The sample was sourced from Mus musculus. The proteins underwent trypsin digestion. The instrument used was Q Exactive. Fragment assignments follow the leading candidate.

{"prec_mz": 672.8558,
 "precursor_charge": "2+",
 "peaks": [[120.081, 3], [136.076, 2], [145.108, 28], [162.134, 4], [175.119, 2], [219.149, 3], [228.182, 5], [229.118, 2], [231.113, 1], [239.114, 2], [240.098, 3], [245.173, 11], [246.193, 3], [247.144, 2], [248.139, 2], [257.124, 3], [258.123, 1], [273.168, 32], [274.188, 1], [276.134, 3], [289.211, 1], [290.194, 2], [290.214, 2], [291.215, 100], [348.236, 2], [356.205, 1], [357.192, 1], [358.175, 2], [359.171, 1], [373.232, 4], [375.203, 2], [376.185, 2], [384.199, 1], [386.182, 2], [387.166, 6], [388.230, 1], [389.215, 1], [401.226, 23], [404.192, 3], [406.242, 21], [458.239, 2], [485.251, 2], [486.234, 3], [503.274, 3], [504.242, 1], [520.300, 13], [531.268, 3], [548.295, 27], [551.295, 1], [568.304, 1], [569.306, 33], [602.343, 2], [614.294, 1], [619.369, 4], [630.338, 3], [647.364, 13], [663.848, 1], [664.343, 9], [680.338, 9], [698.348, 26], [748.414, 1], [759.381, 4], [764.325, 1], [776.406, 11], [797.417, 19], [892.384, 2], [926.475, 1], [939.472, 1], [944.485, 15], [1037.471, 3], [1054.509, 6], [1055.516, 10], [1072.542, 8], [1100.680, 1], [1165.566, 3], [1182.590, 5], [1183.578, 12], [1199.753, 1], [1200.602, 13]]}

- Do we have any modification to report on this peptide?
  Yes. Modification list: an iTRAQ 4-plex tag on the N-terminus and an iTRAQ 4-plex tag on K8.

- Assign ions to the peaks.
  immonium F at 120.08, immonium Y at 136.08, cleaved tag at 145.11, FV-CO internal at 219.15, VE internal at 229.12, a1 at 245.17, FV internal at 247.14, QF-CO internal at 248.14, b1 at 273.17, y1-NH3 at 274.19, QF internal at 276.13, y1 at 291.22, FVE-H2O internal at 358.18, a2 at 373.23, QFV internal at 375.20, FVE internal at 376.19, b2-NH3 at 384.20, y2-H2O at 388.23, y2-NH3 at 389.22, b2 at 401.23, y2 at 406.24, QFVE internal at 504.24, a3 at 520.30, b3-NH3 at 531.27, b3 at 548.30, y3-H2O at 551.30, y3 at 569.31, a4 at 619.37, b4-NH3 at 630.34, b4 at 647.36, p-H2O++ at 663.85, p-NH3++ at 664.34, y4-H2O at 680.34, y4 at 698.35, a5 at 748.41, b5-NH3 at 759.38, b5 at 776.41, y5 at 797.42, y6-H2O at 926.48, b6 at 939.47, y6 at 944.49, b7-NH3 at 1037.47, y7-NH3 at 1055.52, y7 at 1072.54

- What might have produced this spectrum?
  (itraq4)-QQFVEYDK(itraq4)
Conf.: 0.99

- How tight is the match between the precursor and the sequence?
  That is an error of +0.4 ppm, since the calculated m/z is 672.8555.

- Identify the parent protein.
  Reticulocalbin-2 (Rcn2, Q8BP92), residues 107 to 114.

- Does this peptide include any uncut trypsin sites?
  It has none.